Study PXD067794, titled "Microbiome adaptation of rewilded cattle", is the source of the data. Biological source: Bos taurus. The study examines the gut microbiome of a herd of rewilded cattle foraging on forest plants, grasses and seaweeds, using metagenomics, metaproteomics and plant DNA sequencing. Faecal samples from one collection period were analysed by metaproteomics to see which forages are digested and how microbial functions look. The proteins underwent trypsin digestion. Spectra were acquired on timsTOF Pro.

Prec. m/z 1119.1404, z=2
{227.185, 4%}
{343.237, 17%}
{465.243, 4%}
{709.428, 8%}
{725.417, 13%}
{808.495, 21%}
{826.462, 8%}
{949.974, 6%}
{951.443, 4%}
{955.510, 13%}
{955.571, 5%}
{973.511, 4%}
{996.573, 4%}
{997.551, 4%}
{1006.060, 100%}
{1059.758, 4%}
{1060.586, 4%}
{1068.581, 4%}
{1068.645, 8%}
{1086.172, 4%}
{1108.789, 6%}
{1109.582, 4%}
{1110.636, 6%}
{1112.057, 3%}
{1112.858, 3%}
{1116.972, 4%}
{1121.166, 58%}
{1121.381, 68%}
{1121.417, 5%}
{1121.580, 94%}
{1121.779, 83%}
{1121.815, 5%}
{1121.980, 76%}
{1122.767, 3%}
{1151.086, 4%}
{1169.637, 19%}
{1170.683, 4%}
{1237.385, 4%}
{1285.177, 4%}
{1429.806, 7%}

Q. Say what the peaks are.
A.
343.237  y3 +PVK
725.417  y7
826.462  y8 +T
955.510  y9 +E
1068.581  y10 +I
1169.637  y11 +T
1429.806  y13 +FI
1006.060  y19(2+)
709.428  b7
808.495  b8 +V
955.571  b9 +F
1068.645  b10 +I
997.551  y19-17(2+)
1110.636  precursor-17(2+)

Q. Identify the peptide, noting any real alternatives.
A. LLPVGQTVFITIETPDGIPVK (prob. 99%)

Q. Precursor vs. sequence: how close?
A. Since the calculated m/z is 1119.1432, the error works out to -2.5 ppm.